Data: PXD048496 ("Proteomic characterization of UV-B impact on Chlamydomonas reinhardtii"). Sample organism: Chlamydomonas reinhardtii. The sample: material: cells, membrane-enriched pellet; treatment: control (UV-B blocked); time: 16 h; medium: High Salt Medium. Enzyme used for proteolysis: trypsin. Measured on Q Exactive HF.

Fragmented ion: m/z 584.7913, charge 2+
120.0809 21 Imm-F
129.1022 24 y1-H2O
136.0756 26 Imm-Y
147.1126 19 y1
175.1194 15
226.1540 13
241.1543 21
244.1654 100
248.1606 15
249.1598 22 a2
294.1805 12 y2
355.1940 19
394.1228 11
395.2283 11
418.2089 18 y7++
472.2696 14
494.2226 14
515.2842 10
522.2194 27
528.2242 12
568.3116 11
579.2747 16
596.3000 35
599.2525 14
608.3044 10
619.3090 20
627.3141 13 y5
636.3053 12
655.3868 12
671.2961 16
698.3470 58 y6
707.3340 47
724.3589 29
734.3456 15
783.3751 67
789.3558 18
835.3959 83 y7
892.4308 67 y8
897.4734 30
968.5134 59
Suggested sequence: LYGHAFDAFK
Match probability: 99%
Lower-ranked matches: none found
PTMs: none
Molecular formula: C57H77N13O14
Calculated mass: 1167.5713 Da
Error: -2.8 ppm
Share of listed intensity explained: 34%
Bonds covered: 6 of 9
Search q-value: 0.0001
From protein: S1 motif domain-containing protein (CHLRE_12g490000v5, A0A2K3D261)
Residues: 138-147
Stretches of unproven order: L1-Y2, F6-A8